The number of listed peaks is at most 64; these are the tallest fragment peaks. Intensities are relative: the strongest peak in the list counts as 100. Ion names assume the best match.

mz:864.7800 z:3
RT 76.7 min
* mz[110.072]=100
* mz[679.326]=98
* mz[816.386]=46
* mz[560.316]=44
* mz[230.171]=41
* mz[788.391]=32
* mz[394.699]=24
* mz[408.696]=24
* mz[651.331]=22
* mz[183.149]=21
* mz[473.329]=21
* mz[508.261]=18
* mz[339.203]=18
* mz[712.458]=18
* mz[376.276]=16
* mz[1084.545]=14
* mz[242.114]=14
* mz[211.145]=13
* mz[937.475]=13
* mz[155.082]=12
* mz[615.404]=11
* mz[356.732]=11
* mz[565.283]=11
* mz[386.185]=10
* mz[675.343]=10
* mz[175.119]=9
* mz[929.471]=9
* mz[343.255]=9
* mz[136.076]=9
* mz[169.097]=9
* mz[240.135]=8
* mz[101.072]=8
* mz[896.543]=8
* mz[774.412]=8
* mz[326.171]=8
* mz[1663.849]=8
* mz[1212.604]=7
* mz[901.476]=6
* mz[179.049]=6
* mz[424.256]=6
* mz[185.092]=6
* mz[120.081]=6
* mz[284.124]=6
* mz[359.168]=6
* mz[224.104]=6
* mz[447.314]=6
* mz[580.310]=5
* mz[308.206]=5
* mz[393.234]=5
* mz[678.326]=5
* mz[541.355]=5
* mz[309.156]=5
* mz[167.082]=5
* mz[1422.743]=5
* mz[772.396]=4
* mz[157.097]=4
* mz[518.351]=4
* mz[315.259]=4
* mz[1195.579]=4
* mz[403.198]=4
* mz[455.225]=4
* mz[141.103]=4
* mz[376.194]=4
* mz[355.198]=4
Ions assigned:
175.119  y1+
376.194  y3+
560.316  y5+
675.343  y6+
774.412  y7+
937.475  y8+
1084.545  y9+
1212.604  y10+
1422.743  y12+
1663.849  y15+
393.234  b1+
508.261  b2+
565.283  b3+
679.326  b4+
816.386  b5+
408.696  b5++
929.471  b6+
359.168  y3-NH3+
1195.579  y10-NH3+
651.331  a4+
788.391  a5+
901.476  a6+
155.082  int(PG)
157.097  int(SP-CO)
167.082  int(SP-H2O)
183.149  int(IP-CO)
185.092  int(SP)
211.145  int(IP)
224.104  int(PGS-H2O)
242.114  int(PGS)
339.203  int(PLQ)
355.198  int(IPGS)
580.310  int(PGSPLQ)
101.072  immonium Q
110.072  immonium H
120.081  immonium F
136.076  immonium Y
230.171  cleaved tag
Suggested sequence: [TMT6plex]-YDGNHIPGSPLQFYVDAINSR (confident, 99%)
Modifications: a TMT 6/10/11-plex tag on the N-terminus | Elemental formula: C114[13C]4H175N30[15N]O35 | Calculated monoisotopic mass: 2591.2971 Da | Mass error: +8.1 ppm | Protein match: Filamin-C (Flnc, Q8VHX6) | Residues: 1841-1861 | Taxon: Mus musculus | Neutral mass: 2591.318 Da | Stretches of unproven order: P7-S9, P10-L11, A17-I18, N19-S20

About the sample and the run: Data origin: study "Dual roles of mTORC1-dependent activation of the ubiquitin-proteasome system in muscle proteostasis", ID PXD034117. Material from Mus musculus was analysed. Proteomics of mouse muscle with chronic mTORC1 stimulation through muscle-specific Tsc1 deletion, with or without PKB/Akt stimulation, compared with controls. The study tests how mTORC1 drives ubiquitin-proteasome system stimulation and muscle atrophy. Digestion of the proteins employed trypsin. The spectra were recorded on Q Exactive HF.